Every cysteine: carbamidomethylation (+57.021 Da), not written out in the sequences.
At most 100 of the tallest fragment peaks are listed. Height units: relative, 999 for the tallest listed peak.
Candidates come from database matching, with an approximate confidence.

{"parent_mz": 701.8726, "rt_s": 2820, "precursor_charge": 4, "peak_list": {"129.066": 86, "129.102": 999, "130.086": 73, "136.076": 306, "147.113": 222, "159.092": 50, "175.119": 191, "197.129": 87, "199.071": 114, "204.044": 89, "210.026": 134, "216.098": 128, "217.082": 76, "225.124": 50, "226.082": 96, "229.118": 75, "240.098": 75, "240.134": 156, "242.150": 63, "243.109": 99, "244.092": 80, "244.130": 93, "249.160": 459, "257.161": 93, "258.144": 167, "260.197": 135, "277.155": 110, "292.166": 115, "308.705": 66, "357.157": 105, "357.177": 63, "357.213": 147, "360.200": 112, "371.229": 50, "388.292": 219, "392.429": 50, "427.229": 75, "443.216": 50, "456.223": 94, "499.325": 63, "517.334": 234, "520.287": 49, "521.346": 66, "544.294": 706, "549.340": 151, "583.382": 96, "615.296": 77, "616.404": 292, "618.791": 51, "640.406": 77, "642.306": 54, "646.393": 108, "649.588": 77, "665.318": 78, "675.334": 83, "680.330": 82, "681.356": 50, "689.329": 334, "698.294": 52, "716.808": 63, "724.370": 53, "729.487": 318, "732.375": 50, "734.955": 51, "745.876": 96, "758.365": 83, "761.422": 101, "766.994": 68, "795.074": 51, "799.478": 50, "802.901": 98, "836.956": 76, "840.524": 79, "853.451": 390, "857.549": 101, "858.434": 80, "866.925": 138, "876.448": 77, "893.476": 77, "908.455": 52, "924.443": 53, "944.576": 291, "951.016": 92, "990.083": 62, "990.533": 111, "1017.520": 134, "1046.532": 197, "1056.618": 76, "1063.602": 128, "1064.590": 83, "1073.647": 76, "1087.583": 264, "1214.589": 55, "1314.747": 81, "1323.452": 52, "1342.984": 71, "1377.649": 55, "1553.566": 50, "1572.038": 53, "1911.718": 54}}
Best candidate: LYKQLDDKDEEINQQSQLVEKLK
Confidence: 99%
Other possibilities: n/a
Modified residues: none
Molecular formula: C122H202N32O43
Calculated mass: 2803.4604 Da
Error: +0.3 ppm
Bonds covered: 16 of 22
Organism: Homo sapiens
Stretches of unproven order: L1-Y2, K3-L5, K8-E11
Fragment matches:
- y1-H2O+, 129.102
- y1-NH3+, 130.086
- Imm-Y, 136.076
- y1+, 147.113
- a2+, 249.160
- y2+, 260.197
- b2+, 277.155
- y5++, 308.705
- int QLD, 357.177
- int VEK, 357.213
- int EKL, 371.229
- y3+, 388.292
- y4-H2O+, 499.325
- y4+, 517.334
- y5+, 616.404
- b5+, 646.393
- b11-H2O++, 680.330
- b11++, 689.329
- y6+, 729.487
- b12++, 745.876
- b6+, 761.422
- b13++, 802.901
- y7-NH3+, 840.524
- y7+, 857.549
- b7-H2O+, 858.434
- b14++, 866.925
- b7+, 876.448
- y8+, 944.576
- y11+, 1314.747
- b11+, 1377.649

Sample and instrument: In terms of species, the sample is from Homo sapiens. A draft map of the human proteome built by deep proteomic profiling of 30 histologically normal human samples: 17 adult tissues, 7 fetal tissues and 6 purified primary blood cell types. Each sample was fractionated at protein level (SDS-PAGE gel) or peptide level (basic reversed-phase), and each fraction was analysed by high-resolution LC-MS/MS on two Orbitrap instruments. Sample details: clinical group: histologically normal; time: fetal; material: ovary; extract: basic reversed-phase peptide fractionation; method: basic reversed-phase fractionation, LTQ Orbitrap Elite; fraction: 06. Cleavage enzyme: trypsin. MS2 fragmentation method: HCD.